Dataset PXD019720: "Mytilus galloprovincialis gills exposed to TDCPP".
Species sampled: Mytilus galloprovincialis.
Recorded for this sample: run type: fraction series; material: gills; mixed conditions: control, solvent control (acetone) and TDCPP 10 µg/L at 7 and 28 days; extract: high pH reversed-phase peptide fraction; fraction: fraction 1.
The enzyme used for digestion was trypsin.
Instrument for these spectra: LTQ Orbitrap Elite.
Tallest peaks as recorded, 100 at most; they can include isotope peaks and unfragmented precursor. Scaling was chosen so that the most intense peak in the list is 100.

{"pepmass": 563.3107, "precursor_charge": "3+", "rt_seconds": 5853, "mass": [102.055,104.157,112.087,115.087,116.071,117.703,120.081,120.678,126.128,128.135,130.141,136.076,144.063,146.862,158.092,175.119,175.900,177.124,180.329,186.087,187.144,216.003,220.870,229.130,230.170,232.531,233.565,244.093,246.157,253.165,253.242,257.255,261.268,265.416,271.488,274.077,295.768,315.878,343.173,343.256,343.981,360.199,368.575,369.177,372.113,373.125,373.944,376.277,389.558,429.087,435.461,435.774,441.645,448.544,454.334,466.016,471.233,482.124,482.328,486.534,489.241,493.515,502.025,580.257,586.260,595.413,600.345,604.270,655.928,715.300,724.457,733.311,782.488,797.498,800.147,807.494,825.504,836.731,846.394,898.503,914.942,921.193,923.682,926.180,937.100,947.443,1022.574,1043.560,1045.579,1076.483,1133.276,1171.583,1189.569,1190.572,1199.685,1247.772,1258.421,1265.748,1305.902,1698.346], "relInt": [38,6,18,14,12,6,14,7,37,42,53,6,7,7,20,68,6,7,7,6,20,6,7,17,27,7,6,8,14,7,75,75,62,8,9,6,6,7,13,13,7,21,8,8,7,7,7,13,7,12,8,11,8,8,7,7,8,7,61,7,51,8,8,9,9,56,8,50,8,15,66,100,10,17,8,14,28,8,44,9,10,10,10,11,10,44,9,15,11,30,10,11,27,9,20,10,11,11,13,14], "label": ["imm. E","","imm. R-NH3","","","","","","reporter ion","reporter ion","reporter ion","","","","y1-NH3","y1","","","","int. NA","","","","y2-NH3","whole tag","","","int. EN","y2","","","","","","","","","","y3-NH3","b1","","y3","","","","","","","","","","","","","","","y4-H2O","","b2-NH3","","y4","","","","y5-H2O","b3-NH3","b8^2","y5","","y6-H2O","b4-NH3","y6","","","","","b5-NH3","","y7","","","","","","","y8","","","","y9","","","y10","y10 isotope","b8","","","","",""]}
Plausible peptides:
- (tmt)-LRIETLEDENAR [99%]
Elemental formula: C68[13C]4H123N20[15N]O25
Monoisotopic mass: 1686.9104 Da
Error: -0.0 ppm
Intensity explained: 56%
Backbone bonds with an ion: 11 of 11
Taxon: Mytilus galloprovincialis
Stretches of unproven order: none